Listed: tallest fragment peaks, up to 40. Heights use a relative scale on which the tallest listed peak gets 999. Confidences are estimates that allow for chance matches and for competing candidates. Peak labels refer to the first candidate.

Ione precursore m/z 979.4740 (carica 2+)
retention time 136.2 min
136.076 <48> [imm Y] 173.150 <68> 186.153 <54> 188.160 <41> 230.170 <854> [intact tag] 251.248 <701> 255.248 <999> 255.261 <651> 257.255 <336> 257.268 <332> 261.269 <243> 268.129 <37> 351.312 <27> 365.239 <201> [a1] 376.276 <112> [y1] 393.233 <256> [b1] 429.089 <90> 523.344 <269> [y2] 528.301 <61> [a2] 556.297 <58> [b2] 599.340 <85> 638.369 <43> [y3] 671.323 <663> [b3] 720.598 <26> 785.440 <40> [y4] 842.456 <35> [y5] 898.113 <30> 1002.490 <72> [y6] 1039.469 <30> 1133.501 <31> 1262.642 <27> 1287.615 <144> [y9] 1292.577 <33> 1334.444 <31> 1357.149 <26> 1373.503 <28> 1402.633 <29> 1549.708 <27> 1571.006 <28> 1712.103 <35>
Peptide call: (tmt)-YYDPSTC(cam)GFDFK(tmt)
Confidence in the match: 99%
Modified residues: a TMT 6/10/11-plex tag on the N-terminus, carbamidomethylation on C7 and a TMT 6/10/11-plex tag on K12
Molecular formula: C85[13C]8H130N16[15N]2O26S
Matched intensity: 41%
Bond coverage: 9 of 11
Neutral mass: 1956.933 Da

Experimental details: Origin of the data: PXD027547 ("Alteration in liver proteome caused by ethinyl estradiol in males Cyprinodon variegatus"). Sample from Cyprinodon variegatus. Sample details: run type: fraction series; material: liver; sex: male; TMT mix: 5 ethinyl estradiol 100 ng/L pools and 5 solvent control (DMSO) pools; time: 7 days exposure. The digesting enzyme was trypsin. Measured on LTQ Orbitrap Elite.